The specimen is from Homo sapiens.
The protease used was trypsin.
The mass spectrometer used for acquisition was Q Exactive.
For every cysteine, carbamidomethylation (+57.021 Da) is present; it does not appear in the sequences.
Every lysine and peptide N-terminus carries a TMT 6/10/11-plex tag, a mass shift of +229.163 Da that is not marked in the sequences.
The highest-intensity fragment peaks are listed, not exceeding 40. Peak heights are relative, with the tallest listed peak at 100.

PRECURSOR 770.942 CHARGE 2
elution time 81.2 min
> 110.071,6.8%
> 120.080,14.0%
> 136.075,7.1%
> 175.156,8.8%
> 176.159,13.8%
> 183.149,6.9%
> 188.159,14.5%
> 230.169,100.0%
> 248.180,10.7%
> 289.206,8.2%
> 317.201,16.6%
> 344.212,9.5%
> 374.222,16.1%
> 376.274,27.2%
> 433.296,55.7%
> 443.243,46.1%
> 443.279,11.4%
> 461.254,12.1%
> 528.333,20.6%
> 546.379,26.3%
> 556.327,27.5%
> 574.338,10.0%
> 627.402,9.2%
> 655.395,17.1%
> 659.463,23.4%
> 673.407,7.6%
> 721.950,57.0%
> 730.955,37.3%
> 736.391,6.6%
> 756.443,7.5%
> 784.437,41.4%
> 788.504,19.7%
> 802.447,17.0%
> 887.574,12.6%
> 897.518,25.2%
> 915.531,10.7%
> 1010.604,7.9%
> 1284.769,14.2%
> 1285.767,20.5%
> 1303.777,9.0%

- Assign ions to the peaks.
  y1 at 376.274; y2 at 433.296; y3 at 546.379; y4 at 659.463; y6 at 887.574; b1 at 317.201; b2 at 374.222; b4-H3PO4 at 556.327; b6-H3PO4 at 784.437; b7-H3PO4 at 897.518; b8-H3PO4 at 1010.604; a1 at 289.206; p-H3PO4²⁺ at 721.950; cleaved tag at 230.169

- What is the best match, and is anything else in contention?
  SGLS[Phospho]DIILGK (confidence 0.98)